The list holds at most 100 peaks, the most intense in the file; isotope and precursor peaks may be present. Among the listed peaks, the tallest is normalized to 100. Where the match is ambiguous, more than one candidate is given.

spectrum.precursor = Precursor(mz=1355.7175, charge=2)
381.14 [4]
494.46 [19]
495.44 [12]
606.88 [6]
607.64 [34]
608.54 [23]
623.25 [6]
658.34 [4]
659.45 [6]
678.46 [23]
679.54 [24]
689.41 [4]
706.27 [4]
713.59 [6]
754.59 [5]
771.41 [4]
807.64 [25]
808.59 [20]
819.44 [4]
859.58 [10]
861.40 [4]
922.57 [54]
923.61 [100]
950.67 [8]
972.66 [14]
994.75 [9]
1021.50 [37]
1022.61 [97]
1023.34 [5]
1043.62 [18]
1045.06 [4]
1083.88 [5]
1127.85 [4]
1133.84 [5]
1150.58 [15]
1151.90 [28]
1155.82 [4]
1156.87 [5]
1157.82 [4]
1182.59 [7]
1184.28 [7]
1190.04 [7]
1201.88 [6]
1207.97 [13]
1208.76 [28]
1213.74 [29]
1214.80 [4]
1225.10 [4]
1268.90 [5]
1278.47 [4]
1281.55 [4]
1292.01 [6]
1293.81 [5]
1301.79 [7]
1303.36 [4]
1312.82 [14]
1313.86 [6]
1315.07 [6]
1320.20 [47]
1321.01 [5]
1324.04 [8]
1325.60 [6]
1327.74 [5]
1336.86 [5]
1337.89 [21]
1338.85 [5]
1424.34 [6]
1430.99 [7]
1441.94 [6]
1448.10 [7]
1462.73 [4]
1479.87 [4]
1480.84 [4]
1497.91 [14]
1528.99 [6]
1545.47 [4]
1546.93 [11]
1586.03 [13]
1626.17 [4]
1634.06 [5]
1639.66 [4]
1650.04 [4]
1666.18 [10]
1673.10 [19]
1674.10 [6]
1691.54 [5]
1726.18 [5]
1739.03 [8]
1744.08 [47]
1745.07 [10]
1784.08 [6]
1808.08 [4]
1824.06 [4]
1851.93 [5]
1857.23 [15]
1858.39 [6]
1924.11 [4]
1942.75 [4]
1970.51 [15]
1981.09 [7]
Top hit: NETPDALLIASGSEVGLAIEAQAELAK (0.99)
Modifications: none | Chemical formula: C117H196N30O43 | Calculated mass: 2709.4073 Da | Precursor error: +4.9 ppm | Source protein: Transketolase (tkt, P45694) | Protein positions: 549-575 | Order not fixed by the main ion series: N1-L7, Q22-K27
Fragment annotation: 659.45 is y6, 859.58 is y8, 950.67 is b9-NH3, 972.66 is y9, 1021.50 is b10-NH3, 1043.62 is y10, 1156.87 is y11, 1157.82 is y11+i, 1182.59 is b12, 1213.74 is y12, 1214.80 is y12+i, 1312.82 is y13, 1313.86 is y13+i, 1441.94 is y14, 1479.87 is b15-H2O, 1480.84 is b15-NH3, 1497.91 is b15, 1528.99 is y15, 1586.03 is y16, 1650.04 is b17-H2O, 1673.10 is y17, 1674.10 is y17+i, 1726.18 is y18-H2O, 1739.03 is b18, 1744.08 is y18, 1745.07 is y18+i, 1851.93 is b19, 1857.23 is y19, 1858.39 is y19+i, 1970.51 is y20, 1981.09 is b20

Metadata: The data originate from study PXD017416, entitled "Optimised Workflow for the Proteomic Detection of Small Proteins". This one is from Bacillus subtilis subsp. subtilis str. 168. Conditions of this sample: strain: 168 trp+; material: cells (intracellular proteins); extract: Lys-C digest; method: LTQ Orbitrap Elite, CID. For these spectra the fragmentation method was CID. Expect fragment mass errors of up to 0.5 m/z.